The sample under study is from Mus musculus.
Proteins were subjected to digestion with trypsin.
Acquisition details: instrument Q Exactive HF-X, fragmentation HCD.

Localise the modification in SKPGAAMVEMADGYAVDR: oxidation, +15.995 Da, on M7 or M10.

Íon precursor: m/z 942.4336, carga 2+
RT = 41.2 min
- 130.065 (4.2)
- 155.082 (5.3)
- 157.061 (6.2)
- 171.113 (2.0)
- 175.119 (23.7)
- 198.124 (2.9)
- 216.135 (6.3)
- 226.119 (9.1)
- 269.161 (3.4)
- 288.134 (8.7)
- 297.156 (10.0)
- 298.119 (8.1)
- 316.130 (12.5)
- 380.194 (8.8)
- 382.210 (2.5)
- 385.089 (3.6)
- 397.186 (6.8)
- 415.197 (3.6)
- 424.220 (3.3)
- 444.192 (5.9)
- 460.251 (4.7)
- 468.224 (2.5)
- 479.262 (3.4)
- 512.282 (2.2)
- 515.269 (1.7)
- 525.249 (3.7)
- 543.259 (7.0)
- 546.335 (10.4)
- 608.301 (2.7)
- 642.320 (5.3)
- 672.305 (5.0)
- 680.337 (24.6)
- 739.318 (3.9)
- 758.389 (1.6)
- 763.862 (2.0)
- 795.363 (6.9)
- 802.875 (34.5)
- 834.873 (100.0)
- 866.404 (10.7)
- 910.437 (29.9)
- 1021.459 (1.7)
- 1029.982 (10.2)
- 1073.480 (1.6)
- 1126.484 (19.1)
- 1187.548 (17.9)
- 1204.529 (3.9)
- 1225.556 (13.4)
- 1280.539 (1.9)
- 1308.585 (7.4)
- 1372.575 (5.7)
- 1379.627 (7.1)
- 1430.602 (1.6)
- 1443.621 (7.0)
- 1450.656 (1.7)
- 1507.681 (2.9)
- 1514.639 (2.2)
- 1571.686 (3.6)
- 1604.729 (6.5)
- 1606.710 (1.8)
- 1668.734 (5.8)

The modification lies on M7, hence SKPGAAM[Oxidation]VEMADGYAVDR. Agreement with b8 at 758.389, y10 at 1126.484 and y11 at 1225.556 is found for M7 but not for M10.

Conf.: confident
Assigned peaks: internal-PG = 155.082, internal-AV = 171.113, y1 = 175.119, b2-H2O = 198.124, b2 = 216.135, internal-PGA = 226.119, internal-PGAA = 297.156, b5-NH3 = 424.220, internal-PGAAM[Oxidation] = 444.192, y4 = 460.251, b6 = 512.282, internal-PGAAM[Oxidation]V = 543.259, y6 = 680.337, b15-H2O^2+ = 739.318, b8 = 758.389, y7 = 795.363, y16-CH4SO^2+ = 802.875, y16^2+ = 834.873, y8 = 866.404, p-CH4SO^2+ = 910.437, y10 = 1126.484, b12 = 1204.529, y11 = 1225.556, y12-CH4SO = 1308.585, y12 = 1372.575, y13-CH4SO = 1379.627, y13 = 1443.621, y14-CH4SO = 1450.656, y15-CH4SO = 1507.681, y15 = 1571.686, y16-CH4SO = 1604.729, y16 = 1668.734